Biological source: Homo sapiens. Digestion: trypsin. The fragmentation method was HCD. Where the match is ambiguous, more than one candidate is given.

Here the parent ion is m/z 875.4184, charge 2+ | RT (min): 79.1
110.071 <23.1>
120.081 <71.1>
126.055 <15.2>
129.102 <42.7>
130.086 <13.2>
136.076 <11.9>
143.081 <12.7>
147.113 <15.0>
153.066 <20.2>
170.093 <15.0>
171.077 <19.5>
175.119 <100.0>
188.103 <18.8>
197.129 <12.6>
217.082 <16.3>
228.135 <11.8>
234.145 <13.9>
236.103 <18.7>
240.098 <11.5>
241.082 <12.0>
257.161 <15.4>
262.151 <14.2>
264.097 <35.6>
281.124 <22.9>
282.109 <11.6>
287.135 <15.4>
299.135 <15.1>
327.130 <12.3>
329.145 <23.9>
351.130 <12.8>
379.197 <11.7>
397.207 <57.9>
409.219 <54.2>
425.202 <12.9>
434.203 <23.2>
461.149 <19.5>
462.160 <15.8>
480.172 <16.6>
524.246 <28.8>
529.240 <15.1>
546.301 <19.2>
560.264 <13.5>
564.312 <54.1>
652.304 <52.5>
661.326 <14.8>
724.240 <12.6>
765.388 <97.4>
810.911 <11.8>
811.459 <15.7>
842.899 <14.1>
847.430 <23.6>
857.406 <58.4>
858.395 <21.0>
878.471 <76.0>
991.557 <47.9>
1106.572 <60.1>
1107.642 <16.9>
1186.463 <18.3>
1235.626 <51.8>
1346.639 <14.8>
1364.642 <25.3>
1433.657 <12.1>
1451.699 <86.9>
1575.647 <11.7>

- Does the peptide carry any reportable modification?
  Yes (acetylation on the N-terminus).

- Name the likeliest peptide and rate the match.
  - [Acetyl]-QQSEEDLLLQDFSR	very high

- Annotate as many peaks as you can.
  120.081 = F immonium | 143.081 = a1 | 171.077 = b1 | 175.119 = y1 | 217.082 = internal SE | 262.151 = y2 | 281.124 = b2-H2O | 282.109 = b2-NH3 | 299.135 = b2 | 409.219 = y3 | 461.149 = internal SEED | 524.246 = y4 | 652.304 = y5 | 765.388 = y6 | 878.471 = y7 | 991.557 = y8 | 1235.626 = y10 | 1451.699 = y12

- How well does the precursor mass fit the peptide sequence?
  The calculated value is m/z 875.4181, and the resulting error is +0.3 ppm.